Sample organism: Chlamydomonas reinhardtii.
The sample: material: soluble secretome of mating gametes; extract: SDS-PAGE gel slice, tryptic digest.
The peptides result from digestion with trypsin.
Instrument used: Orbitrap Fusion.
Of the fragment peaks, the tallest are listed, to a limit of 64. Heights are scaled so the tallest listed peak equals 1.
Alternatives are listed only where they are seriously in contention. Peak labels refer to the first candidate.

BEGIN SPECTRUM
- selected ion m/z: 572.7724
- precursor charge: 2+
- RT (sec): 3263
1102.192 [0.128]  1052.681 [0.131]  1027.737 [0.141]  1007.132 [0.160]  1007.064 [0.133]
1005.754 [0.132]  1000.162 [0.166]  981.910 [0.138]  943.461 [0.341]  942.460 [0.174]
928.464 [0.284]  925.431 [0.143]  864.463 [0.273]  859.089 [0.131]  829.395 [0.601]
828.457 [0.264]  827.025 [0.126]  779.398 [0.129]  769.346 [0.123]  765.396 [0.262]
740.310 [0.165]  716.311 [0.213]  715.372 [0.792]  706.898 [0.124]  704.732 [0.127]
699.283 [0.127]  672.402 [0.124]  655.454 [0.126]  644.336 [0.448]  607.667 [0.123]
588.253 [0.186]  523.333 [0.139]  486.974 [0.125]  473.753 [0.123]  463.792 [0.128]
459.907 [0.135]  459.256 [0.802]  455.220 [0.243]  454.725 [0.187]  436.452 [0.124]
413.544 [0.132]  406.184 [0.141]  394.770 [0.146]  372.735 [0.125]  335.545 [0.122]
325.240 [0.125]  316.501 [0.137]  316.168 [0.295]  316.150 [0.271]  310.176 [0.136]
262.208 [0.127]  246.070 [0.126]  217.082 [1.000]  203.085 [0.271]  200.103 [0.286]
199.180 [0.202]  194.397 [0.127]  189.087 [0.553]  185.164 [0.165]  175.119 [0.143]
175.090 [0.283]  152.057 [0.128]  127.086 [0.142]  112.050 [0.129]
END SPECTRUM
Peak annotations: 310.176 y2 +YK, 588.253 y4 +MM(ox), 716.311 y5 +Q, 829.395 y6 +I, 928.464 y7 +V, 217.082 b2 +SE, 316.150 b3 +V, 699.283 y5-NH3, 765.396 y6-CH4SO, 864.463 y7-CH4SO, 189.087 a2
Peptide matches:
1. SEVIQMM(ox)YK, uncertain, 60%
2. SEVIQM(ox)MYK, outside chance, 35%
Too few site-determining ions to place the modification firmly.
Protein match: non-specific serine/threonine protein kinase (CHLRE_05g232750v5, Q6UPR2) | Position in protein: 506-514 | Organism: Chlamydomonas reinhardtii | Precursor neutral mass: 1143.530 Da
Apparently also in the isolation window: AMLLAGQPGTGK [z=2] - 203.085 b2, 316.168 b3, 459.256 y5, 644.336 y7, 715.372 y8, 828.457 y9